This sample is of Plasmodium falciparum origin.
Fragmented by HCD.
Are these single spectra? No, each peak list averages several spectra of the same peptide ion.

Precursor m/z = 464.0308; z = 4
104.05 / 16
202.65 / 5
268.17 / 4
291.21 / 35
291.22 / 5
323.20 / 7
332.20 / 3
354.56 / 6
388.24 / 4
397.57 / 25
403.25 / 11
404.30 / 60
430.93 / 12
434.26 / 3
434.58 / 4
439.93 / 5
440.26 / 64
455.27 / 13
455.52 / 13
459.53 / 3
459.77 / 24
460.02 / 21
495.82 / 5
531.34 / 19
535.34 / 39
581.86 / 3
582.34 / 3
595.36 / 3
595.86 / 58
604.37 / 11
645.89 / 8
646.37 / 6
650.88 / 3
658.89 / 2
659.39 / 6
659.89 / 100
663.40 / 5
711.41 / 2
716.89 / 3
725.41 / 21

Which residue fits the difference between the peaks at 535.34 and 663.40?
Peak-to-peak difference 128.06; matches glutamine (Q), residue mass 128.06.

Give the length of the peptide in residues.
Peptide length = 11 residues.

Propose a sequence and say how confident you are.
[iTRAQ4plex]-K[iTRAQ4plex]K[iTRAQ4plex]TEAAEQMLK[iTRAQ4plex] (very strong, 99%)

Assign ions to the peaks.
104.05	immonium M
202.65	y_2^2
268.17	y_3^2
291.21	y_1
332.20	y_4^2
354.56	b_6^3
397.57	b_7^3
404.30	y_2
440.26	b_8^3
459.53	precursor-H2O^4
459.77	precursor-NH3^4
460.02	precursor-NH3^4 isotope
495.82	b_5^2
531.34	b_6^2
535.34	y_3
595.86	b_7^2
646.37	y_4-NH3
650.88	b_8-H2O^2
659.89	b_8^2
663.40	y_4
716.89	b_9-NH3^2
725.41	b_9^2

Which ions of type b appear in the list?
b5, b6, b7, b8 and b9.

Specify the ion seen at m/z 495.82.
It is b_5^2 at m/z 495.82: the first 5 residues (KKTEA), charge 2+.

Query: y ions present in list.
y1, y2, y3 and y4.